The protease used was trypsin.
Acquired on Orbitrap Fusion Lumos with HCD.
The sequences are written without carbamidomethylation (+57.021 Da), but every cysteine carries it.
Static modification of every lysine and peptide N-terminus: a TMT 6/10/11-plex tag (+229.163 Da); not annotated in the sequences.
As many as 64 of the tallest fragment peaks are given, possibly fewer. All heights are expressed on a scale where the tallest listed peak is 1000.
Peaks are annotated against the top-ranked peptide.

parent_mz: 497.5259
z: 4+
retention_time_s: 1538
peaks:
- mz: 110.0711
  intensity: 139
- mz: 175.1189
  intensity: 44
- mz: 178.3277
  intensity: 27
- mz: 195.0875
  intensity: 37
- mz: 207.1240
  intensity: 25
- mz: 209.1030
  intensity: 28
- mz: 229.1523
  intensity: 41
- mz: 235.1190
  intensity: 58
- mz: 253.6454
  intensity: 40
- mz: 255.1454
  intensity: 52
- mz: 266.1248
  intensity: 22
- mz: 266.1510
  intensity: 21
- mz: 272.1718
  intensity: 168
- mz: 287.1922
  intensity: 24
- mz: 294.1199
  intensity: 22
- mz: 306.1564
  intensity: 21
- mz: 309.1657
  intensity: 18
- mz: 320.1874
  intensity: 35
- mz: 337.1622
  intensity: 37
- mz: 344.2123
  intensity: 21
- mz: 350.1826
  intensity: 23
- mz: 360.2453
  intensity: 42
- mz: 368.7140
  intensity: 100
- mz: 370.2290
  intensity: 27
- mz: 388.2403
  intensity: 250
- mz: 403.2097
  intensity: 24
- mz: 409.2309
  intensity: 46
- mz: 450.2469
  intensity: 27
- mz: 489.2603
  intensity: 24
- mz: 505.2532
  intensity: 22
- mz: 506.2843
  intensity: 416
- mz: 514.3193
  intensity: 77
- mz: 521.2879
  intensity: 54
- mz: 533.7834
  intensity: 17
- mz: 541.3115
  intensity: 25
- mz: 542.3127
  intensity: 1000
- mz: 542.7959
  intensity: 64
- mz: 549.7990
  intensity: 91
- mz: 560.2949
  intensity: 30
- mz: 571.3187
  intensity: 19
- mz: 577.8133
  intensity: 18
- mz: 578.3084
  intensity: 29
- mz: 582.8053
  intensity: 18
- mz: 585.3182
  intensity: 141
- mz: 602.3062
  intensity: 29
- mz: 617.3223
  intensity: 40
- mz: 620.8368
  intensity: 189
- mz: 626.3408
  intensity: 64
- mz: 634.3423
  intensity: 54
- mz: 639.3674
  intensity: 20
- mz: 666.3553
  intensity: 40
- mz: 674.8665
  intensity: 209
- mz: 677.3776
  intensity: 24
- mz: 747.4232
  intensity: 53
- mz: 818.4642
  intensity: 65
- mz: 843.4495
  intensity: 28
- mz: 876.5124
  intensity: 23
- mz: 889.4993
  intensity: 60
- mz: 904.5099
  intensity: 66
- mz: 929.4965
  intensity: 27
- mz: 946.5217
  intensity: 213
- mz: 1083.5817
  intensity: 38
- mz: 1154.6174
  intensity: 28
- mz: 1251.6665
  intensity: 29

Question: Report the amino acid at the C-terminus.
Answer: Arginine, R.

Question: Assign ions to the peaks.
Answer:
y1+	175.1189
y2+	272.1718
y3+	409.2309
y4+	506.2843
y4++	253.6454
y5+	634.3423
y6+	747.4232
y7+	818.4642
y8+	889.4993
y9+	946.5217
y10+	1083.5817
y11+	1154.6174
y11++	577.8133
y12+	1251.6665
y12++	626.3408
y13++	674.8665
y13+++	450.2469
b1+	287.1922
b2+	388.2403
b4+	542.3127
b5+	639.3674
b8+	904.5099
b9++	521.2879
b10++	549.7990
b11++	585.3182
b12++	620.8368
b13++	677.3776
y2-NH3+	255.1454
y4-NH3+	489.2603
y5-NH3+	617.3223
y9-NH3+	929.4965
y10-NH3++	533.7834
y13-NH3++	666.3553
b2-H2O+	370.2290
a2+	360.2453
a4+	514.3193
a8+	876.5124
internal HG	195.0875
internal PH-CO	207.1240
internal AH	209.1030
internal PH	235.1190
internal AHG	266.1248
internal PPA	266.1510
internal PAH	306.1564
internal AHGA	337.1622
internal PPAH	403.2097
internal PAHGAA	505.2532
imm(H)	110.0711

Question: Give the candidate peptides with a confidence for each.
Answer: GTPGPPPAHGAALQPHPR (confidence 0.99)

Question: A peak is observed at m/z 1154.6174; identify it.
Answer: Peak m/z 1154.6174 -> y11+: the last 11 residues (AHGAALQPHPR), charge 1+.